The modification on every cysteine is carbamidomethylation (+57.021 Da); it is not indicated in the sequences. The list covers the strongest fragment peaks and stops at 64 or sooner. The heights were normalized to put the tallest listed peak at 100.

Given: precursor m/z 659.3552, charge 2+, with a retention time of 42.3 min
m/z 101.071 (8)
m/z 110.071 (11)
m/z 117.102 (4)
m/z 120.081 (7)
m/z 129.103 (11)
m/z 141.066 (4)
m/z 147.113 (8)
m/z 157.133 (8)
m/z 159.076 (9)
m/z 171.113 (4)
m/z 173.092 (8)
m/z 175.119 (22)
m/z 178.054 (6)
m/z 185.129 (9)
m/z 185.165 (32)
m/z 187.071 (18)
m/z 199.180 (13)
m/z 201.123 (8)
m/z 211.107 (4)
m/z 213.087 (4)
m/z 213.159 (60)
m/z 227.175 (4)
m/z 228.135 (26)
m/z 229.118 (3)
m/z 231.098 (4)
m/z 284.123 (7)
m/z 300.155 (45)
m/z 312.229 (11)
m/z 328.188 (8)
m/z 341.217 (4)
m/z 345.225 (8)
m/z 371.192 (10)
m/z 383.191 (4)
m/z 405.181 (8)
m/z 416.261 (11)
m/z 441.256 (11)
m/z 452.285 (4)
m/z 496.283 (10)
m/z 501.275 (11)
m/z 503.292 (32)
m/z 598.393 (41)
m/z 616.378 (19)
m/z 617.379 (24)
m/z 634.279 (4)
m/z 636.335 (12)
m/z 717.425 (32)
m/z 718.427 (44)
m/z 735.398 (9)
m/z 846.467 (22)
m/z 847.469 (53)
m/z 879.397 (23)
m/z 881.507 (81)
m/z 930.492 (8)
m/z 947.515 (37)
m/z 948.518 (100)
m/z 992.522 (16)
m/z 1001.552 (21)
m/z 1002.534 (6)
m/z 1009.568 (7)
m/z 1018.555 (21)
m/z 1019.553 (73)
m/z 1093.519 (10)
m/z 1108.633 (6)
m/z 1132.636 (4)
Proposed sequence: ADIATETLSAGLR
Probability: 0.99
Could also be: -
Elemental formula: C55H96N16O21
Share of listed intensity explained: 26%
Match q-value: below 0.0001
Source protein: uroporphyrinogen-III C-methyltransferase (RAM_02475, A0A9R0NQX2)
Labelled peaks:
a2	159.076
y1	175.119
b2	187.071
b3	300.155
y3	345.225
b4	371.192
y4	416.261
y5	503.292
y6	616.378
y7	717.425
y8	846.467
y9-NH3	930.492
y9	947.515
y10	1018.555

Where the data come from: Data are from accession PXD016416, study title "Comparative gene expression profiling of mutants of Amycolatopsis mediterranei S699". Species: Amycolatopsis mediterranei S699. Recorded for this sample: material: cells. The protease here was trypsin. The mass spectrometer used for acquisition was Q Exactive.